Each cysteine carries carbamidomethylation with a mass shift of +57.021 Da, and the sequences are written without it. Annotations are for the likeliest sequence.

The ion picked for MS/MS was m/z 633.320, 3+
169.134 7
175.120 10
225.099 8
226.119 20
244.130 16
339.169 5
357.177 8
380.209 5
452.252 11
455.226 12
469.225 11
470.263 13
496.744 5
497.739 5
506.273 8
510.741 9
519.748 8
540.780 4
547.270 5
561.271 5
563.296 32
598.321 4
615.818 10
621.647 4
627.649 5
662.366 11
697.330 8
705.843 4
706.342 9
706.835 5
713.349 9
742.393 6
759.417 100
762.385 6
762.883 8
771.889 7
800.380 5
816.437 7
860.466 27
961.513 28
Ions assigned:
759.417 → y7
563.296 → y5
961.513 → y9
860.466 → y8
226.119 → int GPA
244.130 → int DK
470.263 → b4
662.366 → y6
469.225 → b8²⁺
452.252 → b4-H2O
175.120 → y1
510.741 → b9-H2O²⁺
713.349 → b6
706.342 → y13-NH3²⁺
225.099 → int SH
357.177 → b3
519.748 → b9²⁺
762.883 → y14-NH3²⁺
506.273 → y4
771.889 → b15-H2O²⁺
762.385 → y14-H2O²⁺
742.393 → y7-NH3
800.380 → b7
380.209 → y7²⁺
339.169 → b3-H2O
561.271 → b10-H2O²⁺
627.649 → parent-NH3³⁺
705.843 → y13-H2O²⁺
540.780 → y10-H2O²⁺
598.321 → b5
Proposed peptides:
  (+42.01)-ADKIQDSHTTPVGPAYR	99%
Elemental formula: C82H128N24O28 | Calculated monoisotopic mass: 1896.9330 Da | Matched intensity: 85% | Bond coverage: 12 of 16 | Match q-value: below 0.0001 | Protein match: uracil phosphoribosyltransferase (FUG_LOCUS343227, A0A2H3HQA5) | Position in protein: 2-18 | Observed mass: 1896.938 Da | Residues the ladder does not order: A1-K3, P14-Y16

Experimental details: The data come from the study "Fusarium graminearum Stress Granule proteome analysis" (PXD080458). The origin of the sample is Fusarium graminearum. Sample details: extract: stress granule-enriched fraction. Protease used: trypsin. Instrument | Q Exactive.